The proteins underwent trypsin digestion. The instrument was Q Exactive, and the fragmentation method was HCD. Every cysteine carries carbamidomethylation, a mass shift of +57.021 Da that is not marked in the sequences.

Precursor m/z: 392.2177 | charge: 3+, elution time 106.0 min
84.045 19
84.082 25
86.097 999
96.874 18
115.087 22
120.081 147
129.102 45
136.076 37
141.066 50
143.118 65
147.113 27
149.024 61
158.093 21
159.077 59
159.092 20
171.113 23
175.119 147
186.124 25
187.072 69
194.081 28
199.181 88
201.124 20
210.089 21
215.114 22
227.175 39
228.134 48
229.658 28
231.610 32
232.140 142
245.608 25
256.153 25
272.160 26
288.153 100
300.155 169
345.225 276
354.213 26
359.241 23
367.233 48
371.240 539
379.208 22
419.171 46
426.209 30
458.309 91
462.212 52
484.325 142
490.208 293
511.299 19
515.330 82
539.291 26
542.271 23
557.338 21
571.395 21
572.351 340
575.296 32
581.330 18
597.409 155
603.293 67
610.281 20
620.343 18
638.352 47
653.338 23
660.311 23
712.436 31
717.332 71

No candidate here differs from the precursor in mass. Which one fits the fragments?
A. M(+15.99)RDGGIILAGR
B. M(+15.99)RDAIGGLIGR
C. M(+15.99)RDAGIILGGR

B; M(+15.99)RDAIGGLIGR. The number of matched b and y ions is 4 for A, 14 for B and 8 for C.

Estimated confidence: almost certain
Assignments:
86.10: immonium L/I
572.35: y6
490.21: b4
345.23: y3
175.12: y1
232.14: y2
458.31: y4
199.18: int. LI-28
515.33: y5
717.33: b7
603.29: b5
143.12: int. IG-28
462.21: a4
228.13: int. IGG
419.17: b3
227.18: int. LI
575.30: a5
426.21: b4-64
229.66: y4^2
539.29: b5-64
245.61: b4^2
171.11: int. IG
660.31: b6
653.34: b7-64
215.11: y2-17
158.09: y1-17
210.09: b3^2
Likely interfering peptide: ADLIPVR, charge 2, m/z 392.24; its peaks: b2 187.07, b3 300.16, y3 371.24, y4 484.33, y5 597.41, y6 712.44